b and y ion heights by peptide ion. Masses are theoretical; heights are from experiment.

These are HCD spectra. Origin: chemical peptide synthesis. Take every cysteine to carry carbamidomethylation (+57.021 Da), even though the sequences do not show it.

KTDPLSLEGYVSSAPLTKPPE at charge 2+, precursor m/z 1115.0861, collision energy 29
148.060  0.020 "y1"
230.150  0.090 "b2"
245.113  0.160 "y2"
342.166  1.000 "y3"
345.177  0.080 "b3"
470.261  0.070 "y4"
555.314  0.030 "b5"
571.309  0.020 "y5"
642.346  0.020 "b6"
755.430  0.030 "b7"
773.393  0.010 "b15^2+"
781.445  0.070 "y7"
852.483  0.010 "y8"
880.459  0.010 "b17^2+"
884.472  0.060 "b8"
941.494  0.010 "b9"
943.001  0.020 "y18^2+"
993.033  0.070 "b19^2+"
1026.547  0.020 "y10"
1104.557  0.060 "b10"
1125.615  0.010 "y11"
1203.626  0.050 "b11"
1290.658  0.010 "b12"
1345.700  0.020 "y13"
1377.690  0.010 "b13"
1448.727  0.050 "b14"

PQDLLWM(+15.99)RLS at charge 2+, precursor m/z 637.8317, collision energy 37
106.050  0.010 "y1"
219.134  0.030 "y2"
226.119  0.540 "b2"
341.146  1.000 "b3"
375.235  0.160 "y3"
454.230  0.280 "b4"
522.270  0.180 "y4"
528.768  0.040 "b8^2+"
567.314  0.050 "b5"
708.350  0.360 "y5"
753.393  0.020 "b6"
821.434  0.190 "y6"
934.518  0.130 "y7"
1049.545  0.220 "y8"
1177.603  0.080 "y9"

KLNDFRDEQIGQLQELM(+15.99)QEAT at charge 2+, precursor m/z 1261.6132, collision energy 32
120.066  0.060 "y1"
191.103  0.080 "y2"
242.186  0.080 "b2"
320.145  0.030 "y3"
356.229  0.110 "b3"
448.204  0.270 "y4"
471.256  1.000 "b4"
595.239  0.270 "y5"
618.325  0.060 "b5"
658.833  0.030 "b11^2+"
708.323  0.110 "y6"
722.863  0.170 "b12^2+"
774.426  0.150 "b6"
779.405  0.170 "b13^2+"
837.366  0.050 "y7"
843.434  0.240 "b14^2+"
889.453  0.440 "b7"
907.955  0.510 "b15^2+"
964.497  0.360 "b16^2+"
1018.495  0.320 "b8"
1038.015  0.220 "b17^2+"
1078.509  0.060 "y9"
1102.044  0.130 "b18^2+"
1146.554  0.290 "b9"
1166.566  0.200 "b19^2+"
1202.084  0.160 "b20^2+"
1259.638  0.390 "b10"
1263.589  0.040 "y11"
1316.659  0.120 "b11"
1444.718  0.050 "b12"

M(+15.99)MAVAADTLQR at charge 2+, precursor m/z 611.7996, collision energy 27
175.119  0.060 "y1"
279.083  0.560 "b2"
303.178  0.020 "y2"
350.120  0.770 "b3"
416.262  0.010 "y3"
437.243  0.010 "y8^2+"
449.189  0.210 "b4"
517.309  0.110 "y4"
520.226  0.050 "b5"
632.336  0.140 "y5"
703.373  0.370 "y6"
706.290  0.020 "b7"
774.410  1.000 "y7"
873.479  0.690 "y8"
944.516  0.640 "y9"
1075.556  0.080 "y10"

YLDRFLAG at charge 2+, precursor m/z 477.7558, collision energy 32
147.076  0.290 "y2"
274.645  0.030 "b4^2+"
277.155  0.070 "b2"
348.179  0.030 "b5^2+"
548.283  0.210 "b4"
563.330  0.160 "y5"
678.357  1.000 "y6"
695.351  0.340 "b5"
791.441  0.540 "y7"
808.435  0.350 "b6"
879.472  0.030 "b7"

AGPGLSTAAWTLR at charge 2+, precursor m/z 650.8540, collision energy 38
129.066  0.010 "b2"
175.119  0.180 "y1"
226.119  0.050 "b3"
283.140  0.150 "b4"
288.203  0.040 "y2"
389.251  0.070 "y3"
396.224  0.040 "b5"
575.330  0.110 "y4"
586.825  0.030 "y11^2+"
646.367  0.180 "y5"
717.404  0.250 "y6"
818.452  0.350 "y7"
905.484  1.000 "y8"
1018.568  0.190 "y9"
1075.589  0.340 "y10"
1172.642  0.020 "y11"

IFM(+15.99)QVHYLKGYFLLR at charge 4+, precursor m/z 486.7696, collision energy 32
175.119  0.160 "y1"
261.160  0.040 "b2"
288.203  0.090 "y2"
401.287  0.210 "y3"
437.252  0.030 "y10^3+"
448.771  0.220 "y7^2+"
505.313  0.030 "y8^2+"
548.355  0.340 "y4"
561.973  0.280 "y13^3+"
586.845  0.180 "y9^2+"
610.996  0.570 "y14^3+"
655.374  0.610 "y10^2+"
704.909  0.240 "y11^2+"
711.419  0.130 "y5"
768.440  1.000 "y6"
768.938  0.360 "y12^2+"
772.381  0.030 "b6"
842.456  0.220 "y13^2+"
896.535  0.340 "y7"
935.444  0.110 "b7"
1009.619  0.230 "y8"
1172.683  0.200 "y9"
1309.742  0.030 "y10"

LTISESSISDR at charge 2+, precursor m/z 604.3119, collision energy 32
175.119  0.150 "y1"
215.139  0.400 "b2"
290.146  0.020 "y2"
377.178  0.110 "y3"
415.255  0.030 "b4"
490.262  0.070 "y4"
497.246  0.030 "y9^2+"
577.294  0.140 "y5"
664.326  0.410 "y6"
793.369  0.280 "y7"
880.401  1.000 "y8"
993.485  0.450 "y9"
1094.532  0.100 "y10"

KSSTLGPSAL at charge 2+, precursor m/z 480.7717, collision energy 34
132.102  1.000 "y1"
203.139  0.450 "y2"
216.134  0.040 "b2"
287.663  0.030 "b6^2+"
290.171  0.050 "y3"
303.166  0.030 "b3"
336.190  0.020 "b7^2+"
379.706  0.050 "b8^2+"
387.224  0.140 "y4"
404.214  0.050 "b4"
444.245  0.130 "y5"
517.298  0.260 "b5"
557.329  0.040 "y6"
574.320  0.410 "b6"
671.372  0.020 "b7"
758.404  0.270 "b8"
829.441  0.320 "b9"

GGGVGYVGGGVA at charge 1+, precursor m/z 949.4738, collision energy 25
271.140  0.220 "b4"
303.166  0.020 "y4"
328.162  0.100 "b5"
360.188  0.090 "y5"
459.256  0.530 "y6"
491.225  0.640 "b6"
590.293  1.000 "b7"
622.320  0.130 "y7"
647.315  0.210 "b8"
679.341  0.200 "y8"
704.336  0.150 "b9"
761.358  0.320 "b10"
778.409  0.050 "y9"
835.431  0.090 "y10"
860.426  0.660 "b11"

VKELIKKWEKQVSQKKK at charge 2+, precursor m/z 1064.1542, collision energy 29
275.208  0.070 "y2"
403.303  0.070 "y3"
470.297  0.100 "b4"
583.381  0.150 "b5"
618.393  0.080 "y5"
711.476  0.140 "b6"
717.462  0.080 "y6"
839.571  0.200 "b7"
863.007  0.110 "b14^2+"
886.051  0.100 "y14^2+"
927.054  0.450 "b15^2+"
950.573  0.180 "y15^2+"
973.615  0.130 "y8"
991.102  1.000 "b16^2+"
1025.651  0.120 "b8"
1102.658  0.140 "y9"
1154.693  0.080 "b9"
1288.737  0.340 "y10"
1416.832  0.280 "y11"
1509.915  0.120 "b12"
1544.927  0.250 "y12"